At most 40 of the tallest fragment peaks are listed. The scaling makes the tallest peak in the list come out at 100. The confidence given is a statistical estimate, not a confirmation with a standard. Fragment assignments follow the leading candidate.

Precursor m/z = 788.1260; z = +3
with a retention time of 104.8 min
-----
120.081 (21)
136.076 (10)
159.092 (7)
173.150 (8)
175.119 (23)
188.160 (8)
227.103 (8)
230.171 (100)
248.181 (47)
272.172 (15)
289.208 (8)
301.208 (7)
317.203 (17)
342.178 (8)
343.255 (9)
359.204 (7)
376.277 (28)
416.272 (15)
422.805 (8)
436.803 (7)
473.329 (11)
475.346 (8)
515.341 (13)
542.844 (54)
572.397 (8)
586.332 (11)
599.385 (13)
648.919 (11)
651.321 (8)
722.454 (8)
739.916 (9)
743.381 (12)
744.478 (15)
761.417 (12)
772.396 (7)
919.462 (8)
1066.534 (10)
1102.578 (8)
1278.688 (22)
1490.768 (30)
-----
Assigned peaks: 175.12 y(1) +R; 359.20 y(3) +PS; 586.33 y(5) +NL; 772.40 y(7) +GE; 919.46 y(8) +F; 1066.53 y(9) +F; 1278.69 y(11) +IV; 1490.77 y(13) +PD; 317.20 b(1) +[TMT6plex]-S; 416.27 b(2) +V; 515.34 b(3) +V; 436.80 b(4) 2+ +K[TMT6plex]; 542.84 b(6) 2+ +PD; 599.39 b(7) 2+ +I; 648.92 b(8) 2+ +V; 722.45 b(9) 2+ +F; 342.18 y(3)-NH3; 289.21 a(1); 120.08 imm. F; 230.17 intact tag
Proposed peptide: [TMT6plex]-SVVK[TMT6plex]PDIVFFGENLPSR
Reliability: very strong
Error: +4.2 ppm
Matched intensity: 62%
Bond coverage: 12 of 16
Organism: Mus musculus
Stretches of unproven order: P5-D6, G11-E12, N13-L14, P15-S16

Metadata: The sample derives from Mus musculus. Sample conditions: material: spinal cord, Triton X-100 insoluble fraction; extract: 0.5% Triton X-100 insoluble fraction. Protease for the digest: trypsin. The data come from Orbitrap Fusion Lumos.